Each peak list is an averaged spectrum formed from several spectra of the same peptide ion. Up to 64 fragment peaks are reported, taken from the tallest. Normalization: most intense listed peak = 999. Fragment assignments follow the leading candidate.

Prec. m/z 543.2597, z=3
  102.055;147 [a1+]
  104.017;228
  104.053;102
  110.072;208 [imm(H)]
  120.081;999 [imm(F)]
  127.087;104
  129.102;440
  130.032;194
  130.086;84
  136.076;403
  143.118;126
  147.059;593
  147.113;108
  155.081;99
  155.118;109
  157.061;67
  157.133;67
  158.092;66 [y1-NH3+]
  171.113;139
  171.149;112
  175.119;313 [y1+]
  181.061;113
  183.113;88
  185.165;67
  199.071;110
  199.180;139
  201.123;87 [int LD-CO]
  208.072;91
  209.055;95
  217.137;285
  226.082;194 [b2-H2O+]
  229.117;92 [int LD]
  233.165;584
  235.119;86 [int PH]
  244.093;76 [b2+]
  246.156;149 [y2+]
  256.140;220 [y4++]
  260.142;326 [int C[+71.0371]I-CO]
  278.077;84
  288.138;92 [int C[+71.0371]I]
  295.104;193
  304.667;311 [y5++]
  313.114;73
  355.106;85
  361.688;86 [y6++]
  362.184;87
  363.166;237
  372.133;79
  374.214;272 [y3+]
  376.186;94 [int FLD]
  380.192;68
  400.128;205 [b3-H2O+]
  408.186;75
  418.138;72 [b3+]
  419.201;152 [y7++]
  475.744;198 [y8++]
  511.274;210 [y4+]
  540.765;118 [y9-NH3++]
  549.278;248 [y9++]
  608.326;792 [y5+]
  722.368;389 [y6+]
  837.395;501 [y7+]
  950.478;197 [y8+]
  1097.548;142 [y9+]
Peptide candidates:
- ENC[+71.0371]IFLDNPHQAR (confidence 0.99)
Chemical formula: C69H106N22O22S | Monoisotopic mass: 1626.7573 Da | Intensity explained: 56% | Bond coverage: 11 of 12 | Species: Escherichia coli | Residues whose order the peaks leave open: E1-N2

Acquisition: Origin (species): Escherichia coli. Fragment ions were generated by HCD.